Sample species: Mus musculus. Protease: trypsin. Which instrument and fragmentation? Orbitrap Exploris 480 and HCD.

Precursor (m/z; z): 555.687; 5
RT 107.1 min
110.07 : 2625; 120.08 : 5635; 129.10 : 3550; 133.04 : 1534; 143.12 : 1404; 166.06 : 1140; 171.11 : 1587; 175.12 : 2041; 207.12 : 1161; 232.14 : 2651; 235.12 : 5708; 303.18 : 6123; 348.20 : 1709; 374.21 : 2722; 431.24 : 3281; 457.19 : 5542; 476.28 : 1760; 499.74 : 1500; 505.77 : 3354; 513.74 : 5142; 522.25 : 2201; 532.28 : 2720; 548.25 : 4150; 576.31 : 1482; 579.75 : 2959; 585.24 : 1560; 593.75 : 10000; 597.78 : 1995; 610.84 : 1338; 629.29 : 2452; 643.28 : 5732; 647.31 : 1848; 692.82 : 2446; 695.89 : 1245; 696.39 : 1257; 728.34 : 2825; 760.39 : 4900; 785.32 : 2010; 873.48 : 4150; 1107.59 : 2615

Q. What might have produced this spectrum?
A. KTC(cam)EEHQLC(cam)VVAVLPHILDTGAAGR
Probability: 99%
Close rivals: n/a

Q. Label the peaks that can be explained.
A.
  175.12 y1
  232.14 y2
  303.18 y3
  374.21 y4
  431.24 y5
  532.28 y6
  647.31 y7
  760.39 y8
  873.48 y9
  505.77 y10^2
  1107.59 y11
  610.84 y12^2
  695.89 y14^2
  785.32 b6
  457.19 b7^2
  513.74 b8^2
  593.75 b9^2
  643.28 b10^2
  692.82 b11^2
  728.34 b12^2
  585.24 b9-NH3^2
  143.12 int VA-CO
  171.11 int VA
  207.12 int PH-CO
  235.12 int PH
  348.20 int LPH
  576.31 int PHILD
  110.07 immonium H
  133.04 immonium C(cam)
  696.39 y14^2 iso1